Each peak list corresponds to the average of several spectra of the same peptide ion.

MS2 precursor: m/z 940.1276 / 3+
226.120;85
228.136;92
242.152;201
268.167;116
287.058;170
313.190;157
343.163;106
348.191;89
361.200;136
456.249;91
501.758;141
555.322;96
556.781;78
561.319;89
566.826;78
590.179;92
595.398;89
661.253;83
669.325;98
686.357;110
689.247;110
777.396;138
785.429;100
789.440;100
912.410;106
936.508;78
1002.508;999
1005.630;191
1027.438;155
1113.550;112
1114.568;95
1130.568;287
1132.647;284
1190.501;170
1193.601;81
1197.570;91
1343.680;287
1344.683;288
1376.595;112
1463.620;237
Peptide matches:
- AGIALNDNFVKLVSWYDNETGYSNK: fairly high
Calculated mass: 2817.3610 Da | Share of listed intensity explained: 39% | Protein match: Glyceraldehyde-3-phosphate dehydrogenase A (gapA, P0A9B2)
Ions assigned: 242.152: b3, 313.190: b4, 343.163: LND internal, 348.191: y3, 669.325: y6, 912.410: y8, 1002.508: b18-NH3++, 1027.438: y9, 1190.501: y10, 1376.595: y11, 1463.620: y12

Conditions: Organism: Escherichia coli. Dissociation method: HCD.